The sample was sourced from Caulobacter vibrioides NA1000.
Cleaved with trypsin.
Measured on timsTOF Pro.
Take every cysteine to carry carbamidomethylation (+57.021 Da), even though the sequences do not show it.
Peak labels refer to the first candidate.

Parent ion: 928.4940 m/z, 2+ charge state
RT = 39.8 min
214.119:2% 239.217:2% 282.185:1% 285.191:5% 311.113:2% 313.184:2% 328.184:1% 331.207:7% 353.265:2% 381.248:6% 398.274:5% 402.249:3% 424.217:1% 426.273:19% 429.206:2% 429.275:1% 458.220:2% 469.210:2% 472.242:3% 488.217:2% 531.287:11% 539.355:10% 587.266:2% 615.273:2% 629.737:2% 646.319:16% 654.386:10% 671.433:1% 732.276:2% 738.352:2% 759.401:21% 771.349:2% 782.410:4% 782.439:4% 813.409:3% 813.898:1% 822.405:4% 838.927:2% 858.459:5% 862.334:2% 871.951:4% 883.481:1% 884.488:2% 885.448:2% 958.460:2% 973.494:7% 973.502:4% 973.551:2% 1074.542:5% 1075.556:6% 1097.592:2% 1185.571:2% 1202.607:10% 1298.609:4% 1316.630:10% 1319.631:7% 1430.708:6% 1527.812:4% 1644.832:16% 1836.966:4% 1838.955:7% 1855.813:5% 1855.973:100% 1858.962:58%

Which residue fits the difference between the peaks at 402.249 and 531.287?
The spacing comes out at 129.038. That corresponds to glutamate (E), residue mass 129.043.

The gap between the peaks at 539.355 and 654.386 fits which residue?
The spacing of 115.031 matches aspartate (D), whose residue mass is 115.027.

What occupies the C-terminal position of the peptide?
It is arginine (R).

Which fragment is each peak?
m/z 1855.973: precursor
m/z 759.401: y7
m/z 426.273: b5
m/z 646.319: y6
m/z 531.287: y5
m/z 1202.607: y11
m/z 539.355: b6
m/z 654.386: b7
m/z 331.207: y3
m/z 973.494: y9
m/z 1430.708: y13
m/z 858.459: y8
m/z 398.274: a5
m/z 1074.542: y10
m/z 782.439: b8
m/z 822.405: y16^2
m/z 871.951: y17^2
m/z 402.249: y4
m/z 813.409: y16-H2O^2
m/z 1097.592: b11
m/z 214.119: internal-VGG
m/z 1185.571: y11-NH3
m/z 813.898: y16-NH3^2
m/z 883.481: b9

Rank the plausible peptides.
1) IVGGVLDQTN[Deamidated]VLDEAGVR	very high

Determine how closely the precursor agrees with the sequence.
Computed m/z 928.4916, giving +2.6 ppm error.

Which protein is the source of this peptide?
Large ribosomal subunit protein uL10 (rplJ, B8GZW1), residues 105 to 122.